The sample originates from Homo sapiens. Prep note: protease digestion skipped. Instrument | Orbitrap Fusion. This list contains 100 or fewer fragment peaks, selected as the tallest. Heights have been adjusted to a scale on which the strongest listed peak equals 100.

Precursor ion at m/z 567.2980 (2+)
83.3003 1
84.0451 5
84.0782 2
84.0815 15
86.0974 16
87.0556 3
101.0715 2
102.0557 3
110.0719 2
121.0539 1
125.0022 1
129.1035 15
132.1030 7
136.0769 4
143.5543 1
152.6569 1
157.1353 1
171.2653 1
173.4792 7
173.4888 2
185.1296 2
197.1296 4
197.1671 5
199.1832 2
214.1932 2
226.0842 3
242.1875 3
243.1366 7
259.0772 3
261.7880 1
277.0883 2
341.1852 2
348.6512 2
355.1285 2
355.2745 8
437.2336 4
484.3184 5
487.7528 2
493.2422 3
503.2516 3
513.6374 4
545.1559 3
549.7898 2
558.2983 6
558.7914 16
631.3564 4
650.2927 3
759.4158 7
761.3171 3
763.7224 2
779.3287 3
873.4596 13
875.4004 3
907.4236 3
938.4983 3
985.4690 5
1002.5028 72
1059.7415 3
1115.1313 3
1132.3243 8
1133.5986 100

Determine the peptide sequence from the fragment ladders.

Precursor m/z = 567.2980, charge = 2+, neutral mass = 1132.581 Da.

y fragments, read from the C-terminus, starting with one water and one proton (19.018):
y1 132.1030: +113.0852 = L/I
y? 503.2516: +371.1486 = unidentified residues
y? 650.2927: +147.0411 = M(+15.99)
y? 779.3287: +129.0360 = E
Last y ion to MH+: 354.26 = unidentified residues

The b series goes from the N-terminus, and its starting value is a proton (1.007):
b2 242.1875: +241.1802 = a gap, perhaps K + L/I
b3 355.2745: +113.0870 = L/I
b4 484.3184: +129.0439 = E
b5 631.3564: +147.0380 = M(+15.99)
b6 759.4158: +128.0594 = Q
b7 873.4596: +114.0438 = N
b8 1002.5028: +129.0432 = E
The last b ion falls 113.08 short of MH+ minus water, which corresponds to L/I

Partial sequence: (241.1802 Da)LEM[+15.9949]QNEL. L stands for leucine or isoleucine, which have the same mass.

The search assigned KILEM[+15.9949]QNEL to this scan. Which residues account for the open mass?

- KI: calculated 241.179, observed 241.1802
Its calculated mass is 1132.580 Da, and the precursor gives 1132.581.

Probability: 0.99
Ion assignments: 84.0451 (Imm-E-H2O), 84.0815 (Imm-K-NH3), 86.0974 (Imm-L/I), 87.0556 (Imm-N), 101.0715 (Imm-Q), 102.0557 (Imm-E), 132.1030 (y1), 214.1932 (a2), 242.1875 (b2), 243.1366 (y2-H2O), 259.0772 (EM[+15.9949]-H2O internal), 277.0883 (EM[+15.9949] internal), 355.2745 (b3), 437.2336 (b7 2+), 484.3184 (b4), 493.2422 (b8-NH3 2+), 503.2516 (y4), 558.2983 (precursor-H2O 2+), 558.7914 (precursor-NH3 2+), 631.3564 (b5), 650.2927 (y5), 759.4158 (b6), 761.3171 (y6-H2O), 779.3287 (y6), 873.4596 (b7), 938.4983 (b8-CH4SO), 985.4690 (b8-NH3), 1002.5028 (b8), 1133.5986 (precursor)